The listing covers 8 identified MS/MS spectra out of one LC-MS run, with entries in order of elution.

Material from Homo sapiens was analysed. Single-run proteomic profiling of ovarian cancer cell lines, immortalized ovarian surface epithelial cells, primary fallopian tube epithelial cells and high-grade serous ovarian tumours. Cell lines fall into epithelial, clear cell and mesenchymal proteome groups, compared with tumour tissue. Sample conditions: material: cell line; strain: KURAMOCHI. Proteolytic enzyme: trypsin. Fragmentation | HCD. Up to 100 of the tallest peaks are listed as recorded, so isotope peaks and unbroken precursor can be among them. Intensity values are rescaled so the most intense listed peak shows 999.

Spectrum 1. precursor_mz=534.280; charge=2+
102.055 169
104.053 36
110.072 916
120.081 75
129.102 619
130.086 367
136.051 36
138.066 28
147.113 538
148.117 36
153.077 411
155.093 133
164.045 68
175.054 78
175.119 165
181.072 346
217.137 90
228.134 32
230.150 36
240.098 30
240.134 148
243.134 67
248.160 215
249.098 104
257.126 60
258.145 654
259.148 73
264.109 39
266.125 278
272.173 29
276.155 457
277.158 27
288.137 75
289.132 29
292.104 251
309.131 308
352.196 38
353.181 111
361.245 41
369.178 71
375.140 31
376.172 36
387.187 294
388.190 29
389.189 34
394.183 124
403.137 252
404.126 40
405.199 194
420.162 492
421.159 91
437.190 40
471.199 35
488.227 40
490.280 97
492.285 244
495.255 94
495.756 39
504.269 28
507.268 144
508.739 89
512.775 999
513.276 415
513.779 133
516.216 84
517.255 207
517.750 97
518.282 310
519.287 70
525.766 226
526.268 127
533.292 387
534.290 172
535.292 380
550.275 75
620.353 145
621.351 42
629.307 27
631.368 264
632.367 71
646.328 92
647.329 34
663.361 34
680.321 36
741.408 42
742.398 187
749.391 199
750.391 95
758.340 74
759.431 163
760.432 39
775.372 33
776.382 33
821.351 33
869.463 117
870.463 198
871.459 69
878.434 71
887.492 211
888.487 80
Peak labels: 110.072 = immonium H, 258.145 = y2-H2O, 129.102 = y1-H2O, 147.113 = y1, 420.162 = b3-NH3, 276.155 = y2, 153.077 = a1, 130.086 = y1-NH3, 181.072 = b1, 518.282 = y4, 309.131 = b2, 387.187 = y3-H2O, 631.368 = y5, 292.104 = b2-NH3, 525.766 = parent-NH3++, 887.492 = y7, 870.463 = y7-NH3, 405.199 = y3, 742.398 = y6-NH3, 102.055 = immonium E, 759.431 = y6, 526.268 = parent-NH3++ 13C, 646.328 = b5-NH3, 550.275 = b4, 259.148 = y2-H2O 13C, 632.367 = y5 13C, 519.287 = y4 13C, 871.459 = y7-NH3 13C, 243.134 = LE internal, 257.126 = QQ internal, 741.408 = y6-H2O, 437.190 = b3, 760.432 = y6 13C, 148.117 = y1 13C, 663.361 = b5, 647.329 = b5-NH3 13C, 776.382 = b6-NH3 13C, 775.372 = b6-NH3, 388.190 = y3-H2O 13C, 277.158 = y2 13C
Ranking:
1. [Carbamyl]-HQQLLEEK | 0.99

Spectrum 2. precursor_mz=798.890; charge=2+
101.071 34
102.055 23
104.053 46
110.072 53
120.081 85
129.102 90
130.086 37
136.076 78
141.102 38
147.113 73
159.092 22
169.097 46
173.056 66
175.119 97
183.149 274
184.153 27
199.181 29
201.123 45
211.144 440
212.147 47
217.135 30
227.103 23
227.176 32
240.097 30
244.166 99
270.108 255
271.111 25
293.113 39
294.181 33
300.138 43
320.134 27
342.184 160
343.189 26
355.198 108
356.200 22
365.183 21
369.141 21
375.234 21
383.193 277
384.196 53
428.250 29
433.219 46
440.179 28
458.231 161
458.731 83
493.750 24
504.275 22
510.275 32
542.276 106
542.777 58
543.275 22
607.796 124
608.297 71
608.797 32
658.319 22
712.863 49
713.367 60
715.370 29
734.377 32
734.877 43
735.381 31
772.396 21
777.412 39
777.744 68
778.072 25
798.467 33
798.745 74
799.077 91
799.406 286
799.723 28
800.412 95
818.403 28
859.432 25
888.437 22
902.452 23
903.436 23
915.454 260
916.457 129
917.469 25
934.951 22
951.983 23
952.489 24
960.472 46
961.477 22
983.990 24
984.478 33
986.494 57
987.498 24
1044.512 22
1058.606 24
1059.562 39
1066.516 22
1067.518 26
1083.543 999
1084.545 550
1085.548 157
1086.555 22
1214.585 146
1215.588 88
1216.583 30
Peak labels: 1083.543 = y10, 1084.545 = y10 13C, 211.144 = PI internal, 383.193 = b3, 183.149 = PI-CO internal, 915.454 = y8, 270.108 = b2, 458.231 = y8++, 342.184 = PIM internal, 1085.548 = y10 13C2, 1214.585 = y11, 916.457 = y8 13C, 607.796 = y11++, 355.198 = a3, 542.276 = y10++, 175.119 = y1, 1215.588 = y11 13C, 458.731 = y8++ 13C, 608.297 = y11++ 13C, 173.056 = b1, 713.367 = y13++ 13C, 542.777 = y10++ 13C, 986.494 = y9, 384.196 = b3 13C, 712.863 = y13++, 212.147 = PI internal 13C, 169.097 = PA internal, 104.053 = immonium M, 201.123 = TV internal, 300.138 = MPA internal, 141.102 = PA-CO internal, 101.071 = immonium Q, 510.275 = PIMPA internal, 608.797 = y11++ 13C2, 1216.583 = y11 13C2, 818.403 = y7, 184.153 = PI-CO internal 13C, 1067.518 = y10-NH3 13C, 343.189 = PIM internal 13C, 271.111 = b2 13C, 493.750 = y9++, 987.498 = y9 13C, 102.055 = immonium E, 1086.555 = y10 13C3, 1066.516 = y10-NH3, 504.275 = y4, 356.200 = a3 13C, 543.275 = y10++ 13C2, 375.234 = y3, 365.183 = b3-H2O
Ranking:
1. [Carbamyl]-EPIMPAPGQEETVR | 0.99

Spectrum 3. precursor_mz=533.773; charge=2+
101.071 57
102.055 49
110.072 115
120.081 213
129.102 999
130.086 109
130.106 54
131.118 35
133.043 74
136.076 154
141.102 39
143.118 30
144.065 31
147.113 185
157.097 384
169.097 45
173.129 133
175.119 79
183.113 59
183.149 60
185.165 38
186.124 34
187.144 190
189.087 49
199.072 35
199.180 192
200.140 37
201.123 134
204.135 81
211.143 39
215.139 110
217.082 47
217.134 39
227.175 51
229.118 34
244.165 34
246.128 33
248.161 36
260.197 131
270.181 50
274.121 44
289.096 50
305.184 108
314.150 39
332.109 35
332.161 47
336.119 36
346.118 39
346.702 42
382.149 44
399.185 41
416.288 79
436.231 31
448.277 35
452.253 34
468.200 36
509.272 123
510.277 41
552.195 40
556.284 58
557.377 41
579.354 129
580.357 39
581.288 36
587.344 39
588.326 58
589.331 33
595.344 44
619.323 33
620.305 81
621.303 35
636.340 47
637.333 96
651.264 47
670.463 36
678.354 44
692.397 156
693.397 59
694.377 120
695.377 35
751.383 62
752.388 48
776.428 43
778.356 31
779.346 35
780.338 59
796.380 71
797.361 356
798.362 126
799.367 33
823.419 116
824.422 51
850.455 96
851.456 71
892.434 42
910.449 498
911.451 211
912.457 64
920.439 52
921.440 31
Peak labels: 129.102 = a1, 910.449 = y8, 157.097 = b1, 797.361 = y7, 120.081 = immonium F, 911.451 = y8 13C, 147.113 = y1, 798.362 = y7 13C, 509.272 = y5, 130.086 = y1-NH3, 305.184 = y3, 637.333 = y6, 620.305 = y6-NH3, 204.135 = y2, 133.043 = immonium C(cam), 912.457 = y8 13C2, 780.338 = y7-NH3, 101.071 = immonium Q, 130.106 = a1 13C, 920.439 = b8, 270.181 = b2, 289.096 = C[Carbamidomethyl]Q internal, 274.121 = IC[Carbamidomethyl] internal, 892.434 = y8-H2O, 399.185 = y7++, 510.277 = y5 13C, 346.118 = C[Carbamidomethyl]QG internal, 621.303 = y6-NH3 13C, 779.346 = y7-H2O, 452.253 = y4, 186.124 = y2-H2O, 799.367 = y7 13C2, 619.323 = y6-H2O, 246.128 = IC[Carbamidomethyl]-CO internal, 921.440 = b8 13C
Ranking:
1. [Carbamyl]-IIC[Carbamidomethyl]QGFTGK | 0.99

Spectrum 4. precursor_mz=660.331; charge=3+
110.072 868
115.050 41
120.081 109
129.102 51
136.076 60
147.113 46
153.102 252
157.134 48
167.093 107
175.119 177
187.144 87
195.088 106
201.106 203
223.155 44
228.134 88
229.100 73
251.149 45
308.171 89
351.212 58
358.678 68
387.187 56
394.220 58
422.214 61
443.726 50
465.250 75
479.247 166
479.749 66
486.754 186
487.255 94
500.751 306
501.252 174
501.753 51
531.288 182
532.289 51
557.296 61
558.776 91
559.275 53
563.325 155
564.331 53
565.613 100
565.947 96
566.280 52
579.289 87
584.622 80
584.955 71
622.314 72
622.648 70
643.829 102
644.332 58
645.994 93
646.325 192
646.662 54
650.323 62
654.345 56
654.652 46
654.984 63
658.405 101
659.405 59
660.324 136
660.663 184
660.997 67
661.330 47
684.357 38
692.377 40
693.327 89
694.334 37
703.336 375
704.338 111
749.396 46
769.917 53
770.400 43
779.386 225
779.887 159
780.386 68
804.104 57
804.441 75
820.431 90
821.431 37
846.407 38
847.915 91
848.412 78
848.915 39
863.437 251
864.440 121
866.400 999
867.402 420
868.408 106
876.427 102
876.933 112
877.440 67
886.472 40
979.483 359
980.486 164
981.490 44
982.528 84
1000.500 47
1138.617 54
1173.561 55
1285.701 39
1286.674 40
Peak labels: 866.400 = y7, 110.072 = immonium H, 867.402 = y7 13C, 703.336 = y6, 979.483 = y8, 500.751 = b10++, 863.437 = b9, 779.386 = y14++, 660.663 = parent+++ 13C, 531.288 = y4, 175.119 = y1, 501.252 = b10++ 13C, 980.486 = y8 13C, 779.887 = y14++ 13C, 660.324 = parent+++, 864.440 = b9 13C, 876.933 = y16++ 13C, 704.338 = y6 13C, 167.093 = GH-CO internal, 868.408 = y7 13C2, 195.088 = GH internal, 876.427 = y16++, 643.829 = y11++, 565.613 = y15+++, 565.947 = y15+++ 13C, 847.915 = y15++, 558.776 = y9++, 693.327 = b7, 308.171 = LGH internal, 228.134 = b2, 584.622 = y16+++, 848.412 = y15++ 13C, 622.314 = y17+++, 584.955 = y16+++ 13C, 622.648 = y17+++ 13C, 780.386 = y14++ 13C2, 660.997 = parent+++ 13C2, 877.440 = y16++ 13C2, 654.984 = parent-NH3+++ 13C, 557.296 = b11++, 422.214 = b4, 136.076 = immonium Y, 394.220 = a4, 644.332 = y11++ 13C, 1173.561 = y10, 559.275 = y9++ 13C, 566.280 = y15+++ 13C2, 532.289 = y4 13C, 501.753 = b10++ 13C2, 1000.500 = b10, 661.330 = parent+++ 13C3, 654.652 = parent-NH3+++, 251.149 = HI internal, 981.490 = y8 13C2, 223.155 = HI-CO internal, 115.050 = b1, 848.915 = y15++ 13C2, 694.334 = b7 13C
Ranking:
1. [Carbamyl]-ALGHGVDLGHIYGDNLER | 0.99

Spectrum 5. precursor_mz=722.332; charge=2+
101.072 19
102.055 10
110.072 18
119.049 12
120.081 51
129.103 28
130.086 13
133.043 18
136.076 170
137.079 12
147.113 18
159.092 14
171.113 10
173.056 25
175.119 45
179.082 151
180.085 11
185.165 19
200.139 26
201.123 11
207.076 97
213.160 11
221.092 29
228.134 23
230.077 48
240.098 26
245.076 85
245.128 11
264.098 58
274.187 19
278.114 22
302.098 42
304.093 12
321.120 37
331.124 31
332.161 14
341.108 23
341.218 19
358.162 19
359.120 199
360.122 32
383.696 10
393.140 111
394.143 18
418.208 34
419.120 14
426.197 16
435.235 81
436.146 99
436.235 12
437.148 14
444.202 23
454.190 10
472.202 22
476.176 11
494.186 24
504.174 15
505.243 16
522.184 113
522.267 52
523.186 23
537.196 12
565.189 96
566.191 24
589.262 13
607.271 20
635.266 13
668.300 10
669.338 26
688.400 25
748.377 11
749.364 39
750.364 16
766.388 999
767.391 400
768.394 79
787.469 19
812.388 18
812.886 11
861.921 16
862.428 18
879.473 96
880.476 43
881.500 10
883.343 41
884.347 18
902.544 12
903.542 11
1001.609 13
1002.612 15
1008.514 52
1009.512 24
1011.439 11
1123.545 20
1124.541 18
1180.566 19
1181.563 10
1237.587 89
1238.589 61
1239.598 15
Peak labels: 766.388 = y6, 767.391 = y6 13C, 359.120 = GGDE internal, 136.076 = immonium Y, 179.082 = a1, 436.146 = b4, 207.076 = b1, 879.473 = y7, 565.189 = b5, 1237.587 = y11, 245.076 = DE internal, 435.235 = y3, 768.394 = y6 13C2, 1238.589 = y11 13C, 264.098 = b2, 1008.514 = y8, 522.267 = y4, 120.081 = immonium F, 230.077 = GGD internal, 175.119 = y1, 880.476 = y7 13C, 302.098 = GDE internal, 749.364 = y6-NH3, 321.120 = b3, 418.208 = y3-NH3, 360.122 = GGDE internal 13C, 669.338 = y5, 173.056 = GD internal, 1009.512 = y8 13C, 566.191 = b5 13C, 1123.545 = y9, 1180.566 = y10, 358.162 = DEI internal, 1124.541 = y9 13C, 750.364 = y6-NH3 13C, 505.243 = y4-NH3, 1239.598 = y11 13C2, 332.161 = PFS internal, 437.148 = b4 13C, 537.196 = a5, 436.235 = y3 13C, 137.079 = immonium Y 13C, 748.377 = y6-H2O, 180.085 = a1 13C, 245.128 = PF internal, 383.696 = y6++, 102.055 = immonium E, 1181.563 = y10 13C
Ranking:
1. [Carbamyl]-YGGDEIPFSPYR | 0.99

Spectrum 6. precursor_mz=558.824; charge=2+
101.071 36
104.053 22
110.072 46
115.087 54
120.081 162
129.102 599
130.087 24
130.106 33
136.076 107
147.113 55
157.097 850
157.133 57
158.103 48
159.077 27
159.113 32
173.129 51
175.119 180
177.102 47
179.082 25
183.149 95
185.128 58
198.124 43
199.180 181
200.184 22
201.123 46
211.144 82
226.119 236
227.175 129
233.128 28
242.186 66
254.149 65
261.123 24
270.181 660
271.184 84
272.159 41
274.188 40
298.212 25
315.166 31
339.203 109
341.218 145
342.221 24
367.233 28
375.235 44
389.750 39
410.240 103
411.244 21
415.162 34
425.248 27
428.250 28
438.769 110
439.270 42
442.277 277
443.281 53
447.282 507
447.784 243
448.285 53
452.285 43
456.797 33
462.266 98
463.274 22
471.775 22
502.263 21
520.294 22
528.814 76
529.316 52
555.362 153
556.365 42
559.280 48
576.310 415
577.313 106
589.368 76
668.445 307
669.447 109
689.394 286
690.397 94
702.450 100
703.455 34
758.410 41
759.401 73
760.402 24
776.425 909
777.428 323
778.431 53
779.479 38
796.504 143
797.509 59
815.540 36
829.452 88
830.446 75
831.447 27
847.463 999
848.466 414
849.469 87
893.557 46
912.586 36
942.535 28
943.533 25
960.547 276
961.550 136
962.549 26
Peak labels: 847.463 = y8, 776.425 = y7, 157.097 = b1, 270.181 = b2, 129.102 = a1, 576.310 = y5, 848.466 = y8 13C, 777.428 = y7 13C, 689.394 = y6, 960.547 = y9, 175.119 = y1, 341.218 = b3, 961.550 = y9 13C, 577.313 = y5 13C, 410.240 = b4-H2O, 462.266 = y4, 690.397 = y6 13C, 829.452 = y8-H2O, 849.469 = y8 13C2, 271.184 = b2 13C, 759.401 = y7-NH3, 242.186 = a2, 254.149 = LAS-H2O internal, 185.128 = LA internal, 157.133 = LA-CO internal, 778.431 = y7 13C2, 173.129 = SI-CO internal, 158.103 = b1 13C, 201.123 = SI internal, 375.235 = y3, 758.410 = y7-H2O, 272.159 = LAS internal, 274.188 = y2, 130.106 = a1 13C, 315.166 = SIN internal, 428.250 = b4, 159.077 = AS internal, 962.549 = y9 13C2, 760.402 = y7-NH3 13C, 342.221 = b3 13C, 471.775 = y9-H2O++, 411.244 = b4-H2O 13C
Ranking:
1. [Carbamyl]-LLASINSTVR | 0.99

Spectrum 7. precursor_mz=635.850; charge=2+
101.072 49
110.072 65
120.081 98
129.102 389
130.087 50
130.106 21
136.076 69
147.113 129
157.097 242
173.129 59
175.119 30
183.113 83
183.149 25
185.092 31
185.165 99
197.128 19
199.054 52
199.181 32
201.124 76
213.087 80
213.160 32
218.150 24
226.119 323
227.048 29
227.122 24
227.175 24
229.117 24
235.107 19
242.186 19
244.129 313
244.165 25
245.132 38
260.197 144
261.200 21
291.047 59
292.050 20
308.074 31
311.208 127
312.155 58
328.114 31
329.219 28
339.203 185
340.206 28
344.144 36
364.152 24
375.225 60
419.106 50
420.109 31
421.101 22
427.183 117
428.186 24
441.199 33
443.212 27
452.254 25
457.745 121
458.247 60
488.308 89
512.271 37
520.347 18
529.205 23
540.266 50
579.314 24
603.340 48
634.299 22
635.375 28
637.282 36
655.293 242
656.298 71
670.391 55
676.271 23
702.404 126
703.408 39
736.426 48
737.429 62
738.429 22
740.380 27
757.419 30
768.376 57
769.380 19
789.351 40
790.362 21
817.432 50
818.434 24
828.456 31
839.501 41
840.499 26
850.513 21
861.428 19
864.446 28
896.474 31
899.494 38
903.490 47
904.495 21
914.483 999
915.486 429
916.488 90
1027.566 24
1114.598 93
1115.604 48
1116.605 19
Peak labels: 914.483 = y8, 915.486 = y8 13C, 129.102 = a1, 226.119 = b2-H2O, 244.129 = b2, 157.097 = b1, 655.293 = PDVDLD internal, 339.203 = b3-H2O, 260.197 = y2, 147.113 = y1, 702.404 = y6, 457.745 = y8++, 427.183 = PDVD internal, 1114.598 = y10, 916.488 = y8 13C2, 488.308 = y4, 183.113 = SI-H2O internal, 213.087 = PD internal, 201.124 = SI internal, 656.298 = PDVDLD internal 13C, 375.225 = y3, 458.247 = y8++ 13C, 173.129 = SI-CO internal, 312.155 = PDV internal, 130.087 = y1-NH3, 817.432 = y7, 540.266 = PDVDL internal, 603.340 = y5, 1115.604 = y10 13C, 703.408 = y6 13C, 245.132 = b2 13C, 344.144 = DLD internal, 896.474 = b8, 185.092 = PD-CO internal, 329.219 = a3, 340.206 = b3-H2O 13C, 443.212 = DVDL internal, 818.434 = y7 13C, 227.122 = b2-H2O 13C, 1027.566 = y9, 428.186 = PDVD internal 13C, 229.117 = DL internal, 261.200 = y2 13C, 130.106 = a1 13C, 242.186 = y2-H2O, 1116.605 = y10 13C2
Ranking:
1. [Carbamyl]-ISIPDVDLDLK | 0.99

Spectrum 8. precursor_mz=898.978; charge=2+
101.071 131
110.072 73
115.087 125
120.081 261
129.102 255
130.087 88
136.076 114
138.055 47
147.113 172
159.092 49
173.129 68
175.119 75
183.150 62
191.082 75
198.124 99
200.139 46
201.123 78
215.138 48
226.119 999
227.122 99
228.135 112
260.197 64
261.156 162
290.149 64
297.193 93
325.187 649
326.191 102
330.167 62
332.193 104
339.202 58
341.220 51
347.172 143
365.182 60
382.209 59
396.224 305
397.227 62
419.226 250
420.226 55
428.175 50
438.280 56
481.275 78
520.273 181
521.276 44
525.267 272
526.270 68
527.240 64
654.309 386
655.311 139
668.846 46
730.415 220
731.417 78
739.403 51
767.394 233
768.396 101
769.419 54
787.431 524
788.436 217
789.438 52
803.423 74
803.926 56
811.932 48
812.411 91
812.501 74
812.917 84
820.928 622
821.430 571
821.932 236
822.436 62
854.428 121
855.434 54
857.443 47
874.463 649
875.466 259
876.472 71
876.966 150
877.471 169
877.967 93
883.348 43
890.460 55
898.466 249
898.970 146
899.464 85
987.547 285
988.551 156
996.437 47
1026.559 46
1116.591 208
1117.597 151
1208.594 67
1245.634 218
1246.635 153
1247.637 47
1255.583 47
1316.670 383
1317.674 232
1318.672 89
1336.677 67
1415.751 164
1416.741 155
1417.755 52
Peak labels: 226.119 = PQ internal, 874.463 = y9, 325.187 = PQV internal, 820.928 = y16++, 821.430 = y16++ 13C, 787.431 = y8, 654.309 = PQVAEE internal, 1316.670 = y13, 396.224 = PQVA internal, 987.547 = y10, 525.267 = PQVAE internal, 875.466 = y9 13C, 129.102 = a1, 419.226 = y4, 821.932 = y16++ 13C2, 1317.674 = y13 13C, 730.415 = y7, 1245.634 = y12, 788.436 = y8 13C, 1116.591 = y11, 520.273 = y5, 147.113 = y1, 1415.751 = y14, 261.156 = y2, 988.551 = y10 13C, 1246.635 = y12 13C, 1117.597 = y11 13C, 898.970 = parent++, 655.311 = PQVAEE internal 13C, 101.071 = immonium Q, 228.135 = QV internal, 332.193 = y3, 326.191 = PQV internal 13C, 198.124 = PQ-CO internal, 227.122 = PQ internal 13C, 812.411 = y16-NH3++, 1318.672 = y13 13C2, 130.087 = y1-NH3, 899.464 = parent++ 13C, 812.917 = y16-NH3++ 13C, 481.275 = b4, 201.123 = IS internal, 731.417 = y7 13C, 876.472 = y9 13C2, 526.270 = PQVAE internal 13C, 173.129 = IS-CO internal, 397.227 = PQVA internal 13C, 822.436 = y16++ 13C3, 330.167 = EIS internal, 365.182 = b3-NH3, 382.209 = b3, 890.460 = parent-NH3++, 420.226 = y4 13C, 769.419 = y8-H2O, 789.438 = y8 13C2, 215.138 = LT internal, 811.932 = y16-H2O++, 857.443 = y9-NH3, 1247.637 = y12 13C2, 200.139 = QV-CO internal, 521.276 = y5 13C
Ranking:
1. [Carbamyl]-LPQVAEEISGPLTSANK | 0.99